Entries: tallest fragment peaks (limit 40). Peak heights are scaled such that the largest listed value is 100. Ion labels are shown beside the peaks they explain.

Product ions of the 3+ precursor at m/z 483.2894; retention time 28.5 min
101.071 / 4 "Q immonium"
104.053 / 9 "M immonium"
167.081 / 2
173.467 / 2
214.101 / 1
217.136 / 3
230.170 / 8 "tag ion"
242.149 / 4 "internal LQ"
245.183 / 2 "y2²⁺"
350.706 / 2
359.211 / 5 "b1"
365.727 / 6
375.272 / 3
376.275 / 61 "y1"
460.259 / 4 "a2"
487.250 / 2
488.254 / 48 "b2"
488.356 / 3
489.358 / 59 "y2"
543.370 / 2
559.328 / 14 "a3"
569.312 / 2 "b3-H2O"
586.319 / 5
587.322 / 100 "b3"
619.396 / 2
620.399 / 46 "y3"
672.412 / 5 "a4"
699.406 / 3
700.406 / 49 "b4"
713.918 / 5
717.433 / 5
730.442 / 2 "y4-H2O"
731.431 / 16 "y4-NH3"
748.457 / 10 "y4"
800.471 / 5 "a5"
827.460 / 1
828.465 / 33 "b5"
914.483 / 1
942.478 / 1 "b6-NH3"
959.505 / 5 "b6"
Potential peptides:
- [+229.1629]-EEVLQMLK[+229.1629] | 0.99
Mods: a TMT 6/10/11-plex tag on the N-terminus and a TMT 6/10/11-plex tag on K8 | Molecular formula: C59[13C]8H116N12[15N]2O18S | Monoisotopic mass: 1446.8522 Da | Error: -4.0 ppm | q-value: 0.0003 | Order not shown by the fragments: none

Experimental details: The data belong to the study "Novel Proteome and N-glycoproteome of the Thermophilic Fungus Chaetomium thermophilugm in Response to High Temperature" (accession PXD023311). Species sampled: Thermochaetoides thermophila. Experimental condition: strain: CGMCC 3.17990; material: mycelium; medium: CCM medium; time: 3 days growth; temperature: 30, 50 and 55 °C mixed in one TMT set; fraction: 6. Proteins were proteolysed with trypsin. Instrument and fragmentation method: Q Exactive Plus, HCD.